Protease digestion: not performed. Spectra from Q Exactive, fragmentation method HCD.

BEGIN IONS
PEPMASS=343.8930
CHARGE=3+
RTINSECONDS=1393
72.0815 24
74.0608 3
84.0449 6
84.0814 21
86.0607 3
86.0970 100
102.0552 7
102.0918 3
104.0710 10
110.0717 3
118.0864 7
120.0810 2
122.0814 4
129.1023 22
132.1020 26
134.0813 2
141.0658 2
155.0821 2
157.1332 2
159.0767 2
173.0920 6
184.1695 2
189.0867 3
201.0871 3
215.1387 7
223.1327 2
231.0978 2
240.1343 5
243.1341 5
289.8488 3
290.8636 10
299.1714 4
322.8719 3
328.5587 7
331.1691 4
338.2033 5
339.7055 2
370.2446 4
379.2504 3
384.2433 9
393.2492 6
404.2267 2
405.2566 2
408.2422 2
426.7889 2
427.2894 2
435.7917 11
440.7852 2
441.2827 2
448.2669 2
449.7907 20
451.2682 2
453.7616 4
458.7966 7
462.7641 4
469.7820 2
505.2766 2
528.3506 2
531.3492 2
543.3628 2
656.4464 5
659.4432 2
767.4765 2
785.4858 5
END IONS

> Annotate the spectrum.
132.1020 (y1 +I), 531.3492 (y5), 659.4432 (y6 +K), 458.7966 (y8²⁺ +EK), 243.1341 (b2 +LE), 785.4858 (b7), 393.2492 (b7²⁺), 449.7907 (b8²⁺ +I), 427.2894 (y4-NH3), 767.4765 (b7-H2O), 384.2433 (b7-H2O²⁺), 440.7852 (b8-H2O²⁺), 441.2827 (b8-NH3²⁺), 215.1387 (a2), 84.0449 (imm(E-H2O)), 84.0814 (imm(K-NH3)), 86.0970 (imm(L/I)), 102.0552 (imm(E))

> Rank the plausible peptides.
LEKKSKAII
Match probability: 99%

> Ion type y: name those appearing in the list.
y1, y5, y6 and y8.

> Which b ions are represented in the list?
b2, b7 and b8.

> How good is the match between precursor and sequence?
The mass error is -2.1 ppm, as the calculated m/z is 343.8937.

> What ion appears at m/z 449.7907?
m/z 449.7907 is b8²⁺: the first 8 residues (LEKKSKAI), charge 2+.